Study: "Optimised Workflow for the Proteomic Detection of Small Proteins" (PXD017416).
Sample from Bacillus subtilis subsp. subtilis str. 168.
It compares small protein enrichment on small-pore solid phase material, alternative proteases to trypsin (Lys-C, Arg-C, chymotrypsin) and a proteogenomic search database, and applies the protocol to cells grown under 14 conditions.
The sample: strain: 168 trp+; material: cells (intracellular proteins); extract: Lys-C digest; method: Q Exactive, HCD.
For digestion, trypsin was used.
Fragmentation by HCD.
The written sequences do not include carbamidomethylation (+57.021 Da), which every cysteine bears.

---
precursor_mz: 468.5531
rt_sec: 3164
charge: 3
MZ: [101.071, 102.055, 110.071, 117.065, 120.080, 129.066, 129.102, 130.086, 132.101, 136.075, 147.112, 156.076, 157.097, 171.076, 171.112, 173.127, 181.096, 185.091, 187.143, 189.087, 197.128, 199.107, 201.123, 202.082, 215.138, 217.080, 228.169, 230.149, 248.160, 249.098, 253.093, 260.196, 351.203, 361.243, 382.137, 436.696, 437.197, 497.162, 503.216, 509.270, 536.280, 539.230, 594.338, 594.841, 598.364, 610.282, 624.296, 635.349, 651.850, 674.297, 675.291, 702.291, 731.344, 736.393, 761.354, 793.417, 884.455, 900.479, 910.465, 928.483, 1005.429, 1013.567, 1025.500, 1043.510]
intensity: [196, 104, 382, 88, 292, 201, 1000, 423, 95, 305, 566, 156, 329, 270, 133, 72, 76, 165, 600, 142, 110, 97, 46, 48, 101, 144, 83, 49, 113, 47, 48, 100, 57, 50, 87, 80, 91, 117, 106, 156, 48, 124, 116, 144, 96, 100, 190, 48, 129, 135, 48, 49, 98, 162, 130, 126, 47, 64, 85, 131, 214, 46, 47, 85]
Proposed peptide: SPTIDEHDFNTK (secure, 99%)
Mods: none | Formula: C60H90N16O23 | Monoisotopic mass: 1402.6365 Da | Precursor mass error: +0.7 ppm | Matched intensity: 47% | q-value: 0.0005 | Source protein: Translation initiation factor IF-3 (infC, P55872) | Position in protein: 92-103 | Precursor neutral mass: 1402.637 Da | Order not shown by the fragments: S1-P2, T3-I4, D5-E6, F9-N10
Matched peaks: 147.112 is y1 +K, 248.160 is y2 +T, 509.270 is y4 +FN, 624.296 is y5 +D, 761.354 is y6 +H, 1005.429 is y8 +DE, 503.216 is y8^2, 610.282 is y10^2 +TI, 185.091 is b2 +SP, 129.102 is y1-H2O, 130.086 is y1-NH3, 230.149 is y2-H2O, 436.696 is y7-H2O^2, 157.097 is a2, 382.137 is int. DEH, 497.162 is int. DEHD, 102.055 is E immonium, 110.071 is H immonium, 120.080 is F immonium